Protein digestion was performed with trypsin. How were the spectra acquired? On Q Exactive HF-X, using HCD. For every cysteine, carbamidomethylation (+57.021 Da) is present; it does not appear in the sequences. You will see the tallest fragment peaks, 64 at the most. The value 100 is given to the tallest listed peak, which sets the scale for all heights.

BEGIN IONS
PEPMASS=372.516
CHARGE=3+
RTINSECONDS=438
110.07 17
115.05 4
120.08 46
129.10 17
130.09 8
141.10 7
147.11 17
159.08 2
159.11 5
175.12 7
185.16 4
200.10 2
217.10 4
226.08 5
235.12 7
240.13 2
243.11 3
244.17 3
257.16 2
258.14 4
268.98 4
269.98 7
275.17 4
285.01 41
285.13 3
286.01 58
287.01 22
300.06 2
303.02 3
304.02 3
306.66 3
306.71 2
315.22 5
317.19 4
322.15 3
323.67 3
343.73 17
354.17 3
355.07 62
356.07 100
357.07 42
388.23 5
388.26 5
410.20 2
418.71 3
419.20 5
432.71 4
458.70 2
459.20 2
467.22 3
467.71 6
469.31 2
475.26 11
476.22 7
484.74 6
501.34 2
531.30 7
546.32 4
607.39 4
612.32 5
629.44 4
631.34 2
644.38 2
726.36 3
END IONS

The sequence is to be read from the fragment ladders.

For precursor m/z 372.516 and charge 3+: neutral mass 1114.526 Da.

y ladder (C-terminus first), start = water + proton (19.018):
y1 175.12: +156.10 = R
y3 317.19: +142.07 = perhaps A + A
y4 388.23: +71.04 = A
y5 475.26: +87.03 = S
y6 612.32: +137.06 = H
y7 726.36: +114.04 = N
Spacing between the final y ion and MH+: 389.17 = an unresolved gap

Together the steps give (389.17 Da)NHSA(142.07 Da)R, with each open stretch written as its mass.

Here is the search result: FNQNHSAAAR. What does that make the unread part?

FNQ weighs 389.170, for the gap of 389.17.
AA weighs 142.074, for the gap of 142.07.
Whole peptide: calculated 1114.527 Da, measured 1114.526.

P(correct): 99%
Peak identities: 110.07 -> Imm-H; 120.08 -> Imm-F; 175.12 -> y1; 306.66 -> y6++; 317.19 -> y3; 388.23 -> y4; 418.71 -> y8-H2O++; 419.20 -> y8-NH3++; 475.26 -> y5; 476.22 -> y9-NH3++; 484.74 -> y9++; 612.32 -> y6; 726.36 -> y7